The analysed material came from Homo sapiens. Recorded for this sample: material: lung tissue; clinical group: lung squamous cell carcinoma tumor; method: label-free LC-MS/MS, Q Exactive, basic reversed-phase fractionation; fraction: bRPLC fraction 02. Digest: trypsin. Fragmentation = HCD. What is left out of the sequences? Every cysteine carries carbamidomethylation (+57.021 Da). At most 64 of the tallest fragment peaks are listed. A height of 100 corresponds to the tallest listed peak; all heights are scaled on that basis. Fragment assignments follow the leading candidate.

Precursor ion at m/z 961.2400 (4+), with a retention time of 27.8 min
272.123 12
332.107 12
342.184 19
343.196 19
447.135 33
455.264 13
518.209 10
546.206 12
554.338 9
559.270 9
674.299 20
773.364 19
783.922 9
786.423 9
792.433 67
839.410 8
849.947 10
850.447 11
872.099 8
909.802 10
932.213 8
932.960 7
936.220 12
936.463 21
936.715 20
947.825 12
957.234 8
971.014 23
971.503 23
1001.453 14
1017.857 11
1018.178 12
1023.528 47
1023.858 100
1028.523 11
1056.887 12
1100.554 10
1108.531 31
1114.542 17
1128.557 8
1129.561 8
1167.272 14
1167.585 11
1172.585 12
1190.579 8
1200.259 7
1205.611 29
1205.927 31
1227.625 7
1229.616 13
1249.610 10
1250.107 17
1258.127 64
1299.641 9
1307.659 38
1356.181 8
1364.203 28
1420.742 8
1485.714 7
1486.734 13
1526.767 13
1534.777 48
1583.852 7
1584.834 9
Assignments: 332.107: internal DTD, 342.184: internal PMI, 343.196: b3+, 447.135: internal DTDD, 554.338: internal PMILV, 559.270: b5+, 674.299: b6+, 773.364: b7+, 783.922: y14-NH3++, 786.423: y7+, 792.433: y14++, 849.947: y15++, 850.447: y15++ M+1, 872.099: y23+++, 909.802: y24+++, 936.220: y33++++, 936.463: y33++++ M+1, 936.715: y33++++ M+2, 971.014: y17++, 1001.453: b9+, 1023.528: y27+++, 1023.858: y27+++ M+1, 1028.523: y18++, 1108.531: y19++, 1114.542: b10+, 1172.585: y20++, 1227.625: b11+, 1229.616: y21++, 1249.610: y22-NH3++, 1250.107: y22-NH3++ M+1, 1258.127: y22++, 1307.659: y23++, 1364.203: y24++, 1420.742: y25++, 1534.777: y27++, 1583.852: y14+
First choice: VKDTDDVPMILVGNKCDLEDERVVGKEQGQNLAR as its M+1 isotope
Est. probability: 0.90
Calculated monoisotopic mass: 3839.9146 Da